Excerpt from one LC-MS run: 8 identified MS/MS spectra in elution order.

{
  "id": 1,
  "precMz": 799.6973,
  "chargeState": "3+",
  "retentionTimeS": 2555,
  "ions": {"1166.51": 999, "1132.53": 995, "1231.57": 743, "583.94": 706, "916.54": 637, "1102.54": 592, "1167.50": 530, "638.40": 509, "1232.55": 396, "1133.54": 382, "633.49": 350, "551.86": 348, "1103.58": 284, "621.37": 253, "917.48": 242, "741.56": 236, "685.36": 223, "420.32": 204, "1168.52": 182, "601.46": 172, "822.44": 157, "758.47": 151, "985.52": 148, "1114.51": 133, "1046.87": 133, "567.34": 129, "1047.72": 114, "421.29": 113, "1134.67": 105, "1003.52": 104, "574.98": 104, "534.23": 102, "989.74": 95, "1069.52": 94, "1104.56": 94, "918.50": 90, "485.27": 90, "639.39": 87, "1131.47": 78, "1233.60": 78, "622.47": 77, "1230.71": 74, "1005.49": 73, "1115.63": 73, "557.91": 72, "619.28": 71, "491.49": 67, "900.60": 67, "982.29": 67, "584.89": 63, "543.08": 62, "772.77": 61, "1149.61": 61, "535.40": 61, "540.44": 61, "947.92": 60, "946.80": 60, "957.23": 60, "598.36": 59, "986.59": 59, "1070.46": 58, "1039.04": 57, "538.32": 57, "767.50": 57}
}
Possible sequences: {"(itraq8)-DFAYDSEVPSC(cam)HSIYM(ox)R": "very strong"}
Molecular formula: C97[13C]7H153N26[15N]O34S2
Precursor mass error: -0.8 ppm
Share of listed intensity explained: 61%
Backbone bonds with an ion: 12 of 16
Observed mass: 2396.070 Da
Fragment assignments: 485.27 = y3; 598.36 = y4; 685.36 = y5; 822.44 = y6; 1069.52 = y8; 1166.51 = y9; 583.94 = y9²⁺; 633.49 = y10²⁺; 741.56 = y12²⁺; 989.74 = y16²⁺; 420.32 = b1; 567.34 = b2; 638.40 = b3; 1003.52 = b6; 1132.53 = b7; 1231.57 = b8; 900.60 = b13²⁺; 574.98 = y9-H2O²⁺; 985.52 = b6-H2O; 1114.51 = b7-H2O; 947.92 = b14-H2O²⁺; 639.39 = b3 iso1; 986.59 = b6-H2O iso1; 1070.46 = y8 iso1; 1115.63 = b7-H2O iso1; 1133.54 = b7 iso1; 1167.50 = y9 iso1; 1232.55 = b8 iso1

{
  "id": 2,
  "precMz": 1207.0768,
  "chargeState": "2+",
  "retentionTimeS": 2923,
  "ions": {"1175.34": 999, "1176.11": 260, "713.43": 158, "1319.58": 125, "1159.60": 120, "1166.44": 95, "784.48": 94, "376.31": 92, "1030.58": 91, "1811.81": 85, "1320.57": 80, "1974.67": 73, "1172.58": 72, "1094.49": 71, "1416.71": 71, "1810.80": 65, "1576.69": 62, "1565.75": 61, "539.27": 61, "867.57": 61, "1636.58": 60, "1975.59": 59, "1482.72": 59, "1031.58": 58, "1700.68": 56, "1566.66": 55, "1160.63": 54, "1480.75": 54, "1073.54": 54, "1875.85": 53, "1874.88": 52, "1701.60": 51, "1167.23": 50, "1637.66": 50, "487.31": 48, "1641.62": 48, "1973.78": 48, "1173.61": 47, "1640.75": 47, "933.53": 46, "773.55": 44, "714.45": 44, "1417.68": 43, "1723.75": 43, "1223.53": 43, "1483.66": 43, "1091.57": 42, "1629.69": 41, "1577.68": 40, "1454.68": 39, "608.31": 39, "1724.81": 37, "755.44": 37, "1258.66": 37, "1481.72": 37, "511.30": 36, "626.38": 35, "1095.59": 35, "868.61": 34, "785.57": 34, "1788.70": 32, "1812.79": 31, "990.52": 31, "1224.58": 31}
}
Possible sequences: {"(itraq8)-AYSFC(cam)GTVEYM(ox)APEVVNR": "very strong"}
Molecular formula: C99[13C]7H161N26[15N]O33S2
Precursor mass error: -0.3 ppm
Share of listed intensity explained: 42%
Backbone bonds with an ion: 13 of 17
Observed mass: 2412.139 Da
Fragment assignments: 487.31 = y4; 713.43 = y6; 784.48 = y7; 1094.49 = y9; 1223.53 = y10; 1480.75 = y13; 1640.75 = y14; 1874.88 = y16; 376.31 = b1; 539.27 = b2; 626.38 = b3; 773.55 = b4; 933.53 = b5; 990.52 = b6; 1091.57 = b7; 1319.58 = b9; 1482.72 = b10; 1629.69 = b11; 1700.68 = b12; 608.31 = b3-H2O; 755.44 = b4-H2O; 1073.54 = b7-H2O; 1172.58 = b8-H2O; 511.30 = a2; 1454.68 = a10; 714.45 = y6 iso1; 785.57 = y7 iso1; 1095.59 = y9 iso1; 1173.61 = b8-H2O iso1; 1224.58 = y10 iso1; 1320.57 = b9 iso1; 1481.72 = y13 iso1; 1483.66 = b10 iso1; 1641.62 = y14 iso1; 1701.60 = b12 iso1; 1875.85 = y16 iso1

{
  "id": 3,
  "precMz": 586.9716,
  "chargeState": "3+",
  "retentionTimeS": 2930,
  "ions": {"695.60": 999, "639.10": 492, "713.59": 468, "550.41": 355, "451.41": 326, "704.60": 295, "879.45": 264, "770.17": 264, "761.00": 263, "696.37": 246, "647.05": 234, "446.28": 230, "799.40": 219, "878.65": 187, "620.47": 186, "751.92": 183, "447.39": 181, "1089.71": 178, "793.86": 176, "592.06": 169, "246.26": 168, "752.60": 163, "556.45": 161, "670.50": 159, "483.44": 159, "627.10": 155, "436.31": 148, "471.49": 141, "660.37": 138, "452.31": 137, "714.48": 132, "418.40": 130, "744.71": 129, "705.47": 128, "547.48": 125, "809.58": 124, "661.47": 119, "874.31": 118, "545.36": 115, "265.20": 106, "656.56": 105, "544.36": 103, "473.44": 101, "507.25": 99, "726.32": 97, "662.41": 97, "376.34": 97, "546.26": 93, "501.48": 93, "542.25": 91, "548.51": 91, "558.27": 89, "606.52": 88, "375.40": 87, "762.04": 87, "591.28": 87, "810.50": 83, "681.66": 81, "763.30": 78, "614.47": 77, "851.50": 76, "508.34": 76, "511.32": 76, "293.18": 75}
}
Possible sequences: {"(itraq8)-LIEQTAEYAC(cam)TR": "strong"}
Molecular formula: C68[13C]7H123N20[15N]O25S
Precursor mass error: +0.3 ppm
Share of listed intensity explained: 16%
Backbone bonds with an ion: 6 of 11
Observed mass: 1757.893 Da
Fragment assignments: 436.31 = y3; 507.25 = y4; 670.50 = y5; 799.40 = y6; 550.41 = y9²⁺; 418.40 = b1; 660.37 = b3; 1089.71 = b7; 545.36 = b7²⁺; 627.10 = b8²⁺

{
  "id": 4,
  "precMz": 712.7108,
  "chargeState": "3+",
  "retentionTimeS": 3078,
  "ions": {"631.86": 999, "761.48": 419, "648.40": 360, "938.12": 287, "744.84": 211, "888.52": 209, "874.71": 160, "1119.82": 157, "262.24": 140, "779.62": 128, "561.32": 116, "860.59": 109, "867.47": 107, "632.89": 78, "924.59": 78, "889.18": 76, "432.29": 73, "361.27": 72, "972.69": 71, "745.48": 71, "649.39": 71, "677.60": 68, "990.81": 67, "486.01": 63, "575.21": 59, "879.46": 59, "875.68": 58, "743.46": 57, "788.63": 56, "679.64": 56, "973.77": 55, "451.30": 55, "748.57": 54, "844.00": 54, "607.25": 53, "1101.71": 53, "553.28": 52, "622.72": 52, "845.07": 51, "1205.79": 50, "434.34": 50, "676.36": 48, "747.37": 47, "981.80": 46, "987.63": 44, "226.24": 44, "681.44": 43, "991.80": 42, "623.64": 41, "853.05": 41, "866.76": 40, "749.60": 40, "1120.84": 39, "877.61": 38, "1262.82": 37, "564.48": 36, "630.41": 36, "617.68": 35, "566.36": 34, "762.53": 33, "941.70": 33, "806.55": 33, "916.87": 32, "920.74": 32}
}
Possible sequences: {"(itraq8)-TM(ox)QGEGPQLLLSEAVSR": "very strong"}
Molecular formula: C83[13C]7H154N25[15N]O31S
Precursor mass error: -4.4 ppm
Share of listed intensity explained: 66%
Backbone bonds with an ion: 12 of 16
Observed mass: 2135.111 Da
Fragment assignments: 262.24 = y2; 361.27 = y3; 432.29 = y4; 561.32 = y5; 648.40 = y6; 761.48 = y7; 874.71 = y8; 987.63 = y9; 553.28 = b2; 681.44 = b3; 867.47 = b5; 924.59 = b6; 1262.82 = b9; 631.86 = b9²⁺; 744.84 = b11²⁺; 788.63 = b12²⁺; 853.05 = b13²⁺; 888.52 = b14²⁺; 938.12 = b15²⁺; 630.41 = y6-H2O; 743.46 = y7-H2O; 566.36 = b8-H2O²⁺; 779.62 = b12-H2O²⁺; 844.00 = b13-H2O²⁺; 649.39 = y6 iso1; 762.53 = y7 iso1; 875.68 = y8 iso1

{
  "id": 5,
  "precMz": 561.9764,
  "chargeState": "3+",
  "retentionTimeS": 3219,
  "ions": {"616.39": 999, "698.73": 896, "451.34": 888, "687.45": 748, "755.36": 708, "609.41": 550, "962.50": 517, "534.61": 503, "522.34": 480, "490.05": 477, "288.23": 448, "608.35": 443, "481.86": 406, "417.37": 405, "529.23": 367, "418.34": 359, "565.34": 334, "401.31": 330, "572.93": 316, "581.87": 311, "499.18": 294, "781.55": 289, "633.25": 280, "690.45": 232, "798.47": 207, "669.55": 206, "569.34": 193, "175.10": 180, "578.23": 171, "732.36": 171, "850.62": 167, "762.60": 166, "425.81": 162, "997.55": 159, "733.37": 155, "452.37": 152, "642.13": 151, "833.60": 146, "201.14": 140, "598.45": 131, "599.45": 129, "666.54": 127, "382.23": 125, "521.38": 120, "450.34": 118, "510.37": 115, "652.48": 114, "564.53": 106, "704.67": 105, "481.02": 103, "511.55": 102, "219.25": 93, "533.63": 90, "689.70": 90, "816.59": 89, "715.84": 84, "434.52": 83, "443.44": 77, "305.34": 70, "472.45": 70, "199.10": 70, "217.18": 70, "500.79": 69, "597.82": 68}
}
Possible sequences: {"(itraq8)-LFSESEASQILR": "very strong"}
Molecular formula: C67[13C]7H122N19[15N]O24
Precursor mass error: -4.3 ppm
Share of listed intensity explained: 44%
Backbone bonds with an ion: 10 of 11
Observed mass: 1682.907 Da
Fragment assignments: 175.10 = y1; 288.23 = y2; 401.31 = y3; 201.14 = y3²⁺; 529.23 = y4; 616.39 = y5; 687.45 = y6; 816.59 = y7; 565.34 = b2; 652.48 = b3; 781.55 = b4; 997.55 = b6; 499.18 = b6²⁺; 534.61 = b7²⁺; 578.23 = b8²⁺; 698.73 = b10²⁺; 755.36 = b11²⁺; 798.47 = y7-H2O; 443.44 = y8-H2O²⁺; 569.34 = b8-H2O²⁺

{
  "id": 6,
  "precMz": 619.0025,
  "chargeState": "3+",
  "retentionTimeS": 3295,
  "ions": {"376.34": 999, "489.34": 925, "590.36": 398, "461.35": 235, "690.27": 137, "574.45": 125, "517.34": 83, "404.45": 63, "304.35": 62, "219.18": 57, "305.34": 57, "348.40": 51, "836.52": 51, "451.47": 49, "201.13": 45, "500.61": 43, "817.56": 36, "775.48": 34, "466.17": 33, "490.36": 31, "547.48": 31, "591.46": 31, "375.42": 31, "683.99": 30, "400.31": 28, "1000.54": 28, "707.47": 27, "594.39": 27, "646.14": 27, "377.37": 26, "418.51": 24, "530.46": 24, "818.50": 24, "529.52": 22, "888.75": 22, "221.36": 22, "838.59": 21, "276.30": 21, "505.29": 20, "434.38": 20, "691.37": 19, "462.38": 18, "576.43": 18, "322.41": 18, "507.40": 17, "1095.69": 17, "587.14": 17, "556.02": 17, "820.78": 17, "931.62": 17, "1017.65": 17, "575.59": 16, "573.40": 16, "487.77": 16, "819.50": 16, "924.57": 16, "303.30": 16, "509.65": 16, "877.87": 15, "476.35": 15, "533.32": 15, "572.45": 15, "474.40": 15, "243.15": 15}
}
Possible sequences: {"(itraq8)-VLGEEVSFPLTM(ox)GR": "strong"}
Molecular formula: C75[13C]7H135N20[15N]O25S
Precursor mass error: -0.4 ppm
Share of listed intensity explained: 54%
Backbone bonds with an ion: 4 of 13
Observed mass: 1853.986 Da
Fragment assignments: 690.27 = y6; 404.45 = b1; 517.34 = b2; 574.45 = b3; 1000.54 = b7-H2O; 376.34 = a1; 489.34 = a2; 575.59 = b3 iso1; 691.37 = y6 iso1

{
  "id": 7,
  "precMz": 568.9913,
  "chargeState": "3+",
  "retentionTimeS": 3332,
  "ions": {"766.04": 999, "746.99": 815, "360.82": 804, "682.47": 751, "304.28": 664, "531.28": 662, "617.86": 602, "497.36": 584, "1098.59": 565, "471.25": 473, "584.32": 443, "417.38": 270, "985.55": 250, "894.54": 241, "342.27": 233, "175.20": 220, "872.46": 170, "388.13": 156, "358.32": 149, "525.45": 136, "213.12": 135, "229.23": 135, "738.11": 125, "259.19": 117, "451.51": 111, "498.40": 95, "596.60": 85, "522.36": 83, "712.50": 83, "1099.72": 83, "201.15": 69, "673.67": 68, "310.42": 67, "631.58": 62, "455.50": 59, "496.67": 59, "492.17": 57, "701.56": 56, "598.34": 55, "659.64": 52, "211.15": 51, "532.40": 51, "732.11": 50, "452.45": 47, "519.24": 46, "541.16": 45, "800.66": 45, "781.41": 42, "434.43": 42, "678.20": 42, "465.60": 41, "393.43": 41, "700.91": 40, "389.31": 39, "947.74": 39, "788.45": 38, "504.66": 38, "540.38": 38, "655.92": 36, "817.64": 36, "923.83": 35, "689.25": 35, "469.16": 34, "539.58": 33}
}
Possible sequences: {"(ac)-AVEELQC(cam)IIK(itraq8)R": "very strong"}
Molecular formula: C67[13C]7H129N20[15N]O22S
Precursor mass error: -1.5 ppm
Share of listed intensity explained: 76%
Backbone bonds with an ion: 10 of 10
Observed mass: 1703.952 Da
Fragment assignments: 175.20 = y1; 304.28 = y2²⁺; 360.82 = y3²⁺; 417.38 = y4²⁺; 497.36 = y5²⁺; 617.86 = y7²⁺; 682.47 = y8²⁺; 746.99 = y9²⁺; 531.28 = y10³⁺; 213.12 = b2; 342.27 = b3; 471.25 = b4; 584.32 = b5; 712.50 = b6; 872.46 = b7; 985.55 = b8; 1098.59 = b9; 766.04 = b10²⁺; 738.11 = y9-H2O²⁺; 1099.72 = b9 iso1

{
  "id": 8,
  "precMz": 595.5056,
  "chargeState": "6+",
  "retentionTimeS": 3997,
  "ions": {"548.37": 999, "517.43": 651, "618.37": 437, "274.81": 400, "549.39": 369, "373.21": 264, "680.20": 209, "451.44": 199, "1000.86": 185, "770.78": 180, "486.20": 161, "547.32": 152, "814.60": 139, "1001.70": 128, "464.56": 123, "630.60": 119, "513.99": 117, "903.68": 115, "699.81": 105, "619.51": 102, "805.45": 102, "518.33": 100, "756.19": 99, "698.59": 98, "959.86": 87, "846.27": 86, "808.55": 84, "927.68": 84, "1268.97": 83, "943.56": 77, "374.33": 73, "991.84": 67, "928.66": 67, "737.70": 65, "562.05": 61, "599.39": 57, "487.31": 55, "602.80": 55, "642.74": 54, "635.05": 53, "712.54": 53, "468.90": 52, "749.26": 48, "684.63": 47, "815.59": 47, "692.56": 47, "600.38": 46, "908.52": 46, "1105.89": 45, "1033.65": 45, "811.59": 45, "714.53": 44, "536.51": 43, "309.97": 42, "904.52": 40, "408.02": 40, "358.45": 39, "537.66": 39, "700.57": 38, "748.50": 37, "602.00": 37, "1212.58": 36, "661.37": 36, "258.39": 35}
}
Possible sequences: {"(itraq8)-LEAPVLVAAPHSTFFDPIVLLPC(cam)DLPK(itraq8)": "strong"}
Molecular formula: C154[13C]14H267N37[15N]2O43S
Precursor mass error: -3.8 ppm
Share of listed intensity explained: 56%
Backbone bonds with an ion: 13 of 26
Observed mass: 3566.990 Da
Fragment assignments: 451.44 = y1; 548.37 = y2; 274.81 = y2²⁺; 661.37 = y3; 468.90 = y5²⁺; 1033.65 = y6; 517.43 = y6²⁺; 630.60 = y8²⁺; 680.20 = y9²⁺; 547.32 = b2; 618.37 = b3; 814.60 = b5; 927.68 = b6; 513.99 = b7²⁺; 1000.86 = b16²⁺; 549.39 = y2 iso1; 619.51 = b3 iso1; 815.59 = b5 iso1

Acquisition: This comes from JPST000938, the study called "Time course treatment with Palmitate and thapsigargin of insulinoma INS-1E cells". Biological source: Rattus rattus. The sample: material: INS-1E insulinoma cells; strain: INS-1E. Enzyme: trypsin. Spectra were recorded on LTQ Orbitrap Velos using CID fragmentation. Fragment m/z values are accurate only to about 0.5.